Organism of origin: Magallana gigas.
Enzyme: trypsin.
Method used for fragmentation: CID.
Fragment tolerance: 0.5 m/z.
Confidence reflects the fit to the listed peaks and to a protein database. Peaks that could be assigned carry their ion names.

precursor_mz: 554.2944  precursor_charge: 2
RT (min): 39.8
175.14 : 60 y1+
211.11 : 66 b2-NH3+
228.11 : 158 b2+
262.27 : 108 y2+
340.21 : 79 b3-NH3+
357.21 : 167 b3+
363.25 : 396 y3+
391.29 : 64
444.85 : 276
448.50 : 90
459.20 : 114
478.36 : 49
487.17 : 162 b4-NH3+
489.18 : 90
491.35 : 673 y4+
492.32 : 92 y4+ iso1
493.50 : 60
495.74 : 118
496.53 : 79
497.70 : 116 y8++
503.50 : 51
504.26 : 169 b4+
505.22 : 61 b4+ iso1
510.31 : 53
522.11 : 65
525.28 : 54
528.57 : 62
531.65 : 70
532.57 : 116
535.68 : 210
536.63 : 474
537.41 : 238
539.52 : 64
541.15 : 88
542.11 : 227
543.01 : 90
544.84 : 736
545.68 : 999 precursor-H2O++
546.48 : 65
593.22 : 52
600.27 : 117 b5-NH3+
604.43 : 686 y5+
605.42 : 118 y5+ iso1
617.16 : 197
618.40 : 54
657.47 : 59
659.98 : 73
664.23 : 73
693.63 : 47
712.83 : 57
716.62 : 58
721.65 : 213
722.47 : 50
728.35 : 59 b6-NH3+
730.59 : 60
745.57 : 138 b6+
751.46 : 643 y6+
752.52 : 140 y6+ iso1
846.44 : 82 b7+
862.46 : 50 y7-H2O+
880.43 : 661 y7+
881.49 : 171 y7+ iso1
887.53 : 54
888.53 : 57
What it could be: {"LNEFLQTSR": "99%"}
Mods: none; Chemical formula: C48H78N14O16; Theoretical neutral mass: 1106.5720 Da; Precursor error: +2.0 ppm; Bond coverage: 8 of 8; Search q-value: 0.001; Protein: Aminopeptidase N (A0A8W8MFB7); Position in protein: 206-214; Taxon: Magallana gigas; Order taken from the database: none